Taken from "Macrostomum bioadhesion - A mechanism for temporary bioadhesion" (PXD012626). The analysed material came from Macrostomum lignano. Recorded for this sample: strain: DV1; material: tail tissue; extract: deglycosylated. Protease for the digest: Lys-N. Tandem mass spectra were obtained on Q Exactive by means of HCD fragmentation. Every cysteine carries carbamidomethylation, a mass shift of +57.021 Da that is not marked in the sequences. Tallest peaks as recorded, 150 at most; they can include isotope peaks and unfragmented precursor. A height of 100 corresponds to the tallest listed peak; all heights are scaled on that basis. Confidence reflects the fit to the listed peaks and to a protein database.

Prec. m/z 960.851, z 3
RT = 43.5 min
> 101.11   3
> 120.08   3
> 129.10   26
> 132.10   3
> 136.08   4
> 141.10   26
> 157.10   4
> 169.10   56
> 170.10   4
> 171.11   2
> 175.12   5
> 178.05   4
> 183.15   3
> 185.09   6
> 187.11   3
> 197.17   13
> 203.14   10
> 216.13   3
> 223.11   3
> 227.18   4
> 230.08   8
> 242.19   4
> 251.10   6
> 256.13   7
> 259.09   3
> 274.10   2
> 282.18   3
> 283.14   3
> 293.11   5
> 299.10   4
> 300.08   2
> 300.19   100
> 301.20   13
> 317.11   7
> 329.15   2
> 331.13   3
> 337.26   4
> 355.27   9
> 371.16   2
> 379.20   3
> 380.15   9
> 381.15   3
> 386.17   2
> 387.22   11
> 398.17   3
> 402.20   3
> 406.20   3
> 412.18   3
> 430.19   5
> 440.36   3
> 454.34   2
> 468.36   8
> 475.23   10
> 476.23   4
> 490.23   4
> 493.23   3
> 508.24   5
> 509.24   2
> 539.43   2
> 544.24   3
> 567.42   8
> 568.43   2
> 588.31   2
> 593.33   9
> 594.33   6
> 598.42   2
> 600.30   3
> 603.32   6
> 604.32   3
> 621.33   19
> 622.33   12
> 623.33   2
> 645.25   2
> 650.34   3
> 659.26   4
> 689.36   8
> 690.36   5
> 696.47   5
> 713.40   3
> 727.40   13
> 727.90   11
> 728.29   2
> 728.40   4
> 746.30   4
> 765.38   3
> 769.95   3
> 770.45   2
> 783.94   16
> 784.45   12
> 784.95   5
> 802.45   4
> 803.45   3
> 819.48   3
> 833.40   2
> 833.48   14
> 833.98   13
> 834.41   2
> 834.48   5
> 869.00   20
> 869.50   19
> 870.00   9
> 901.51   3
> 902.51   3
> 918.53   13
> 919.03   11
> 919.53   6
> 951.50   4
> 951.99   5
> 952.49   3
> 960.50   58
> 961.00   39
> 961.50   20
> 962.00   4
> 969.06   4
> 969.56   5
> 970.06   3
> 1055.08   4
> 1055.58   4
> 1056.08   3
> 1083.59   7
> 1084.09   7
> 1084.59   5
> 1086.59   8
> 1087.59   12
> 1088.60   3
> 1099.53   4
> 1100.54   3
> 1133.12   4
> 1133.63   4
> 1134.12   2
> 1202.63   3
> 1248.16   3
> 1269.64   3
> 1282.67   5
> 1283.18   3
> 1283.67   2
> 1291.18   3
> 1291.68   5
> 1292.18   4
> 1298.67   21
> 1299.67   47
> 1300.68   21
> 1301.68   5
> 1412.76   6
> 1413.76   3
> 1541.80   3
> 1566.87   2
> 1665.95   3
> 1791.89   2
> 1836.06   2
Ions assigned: [(132.10, "y1 +L"), (203.14, "y2 +A"), (300.19, "y3 +P"), (387.22, "y4 +S"), (242.19, "b2 +KL"), (355.27, "b3 +I"), (468.36, "b4 +I"), (567.42, "b5 +V"), (696.47, "b6 +E"), (727.40, "b13^2"), (1566.87, "b14 +I"), (783.94, "b14^2"), (1665.95, "b15 +V"), (833.48, "b15^2"), (869.00, "b16^2 +A"), (1836.06, "b17 +V"), (918.53, "b17^2"), (969.06, "b18^2 +T"), (1055.08, "b20^2 +GD"), (1083.59, "b21^2 +G"), (1133.12, "b22^2 +V"), (1291.18, "b25^2 +NDS"), (282.18, "y3-H2O"), (337.26, "b3-H2O"), (1282.67, "b25-NH3^2"), (101.11, "a1"), (440.36, "a4"), (539.43, "a5"), (230.08, "GDG internal"), (256.13, "SPA internal"), (274.10, "TGD internal"), (299.10, "NDS-H2O internal"), (317.11, "NDS internal"), (329.15, "VND internal"), (331.13, "TGDG internal"), (371.16, "DSPA internal"), (386.17, "DGVN internal"), (301.20, "y3+i"), (568.43, "b5+i"), (727.90, "b13^2+i"), (728.40, "b13^2+2i"), (784.45, "b14^2+i"), (784.95, "b14^2+2i"), (833.98, "b15^2+i"), (834.48, "b15^2+2i"), (869.50, "b16^2+i"), (870.00, "b16^2+2i"), (919.03, "b17^2+i"), (919.53, "b17^2+2i"), (969.56, "b18^2+i"), (970.06, "b18^2+2i"), (1055.58, "b20^2+i"), (1056.08, "b20^2+2i"), (1084.09, "b21^2+i"), (1084.59, "b21^2+2i"), (1133.63, "b22^2+i"), (1134.12, "b22^2+2i"), (1283.18, "b25-NH3^2+i"), (1283.67, "b25-NH3^2+2i"), (1291.68, "b25^2+i"), (1292.18, "b25^2+2i")]
Candidate: KLIIVEGCQRQGAIVAVTGDGVNDSPAL (0.99)
Modifications: only the fixed ones
Elemental formula: C123H210N36O41S
Backbone bonds with an ion: 18 of 27
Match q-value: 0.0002
Neutral mass: 2879.531 Da
Stretches of unproven order: K1-L2, G7-A13, G19-D20, N23-D24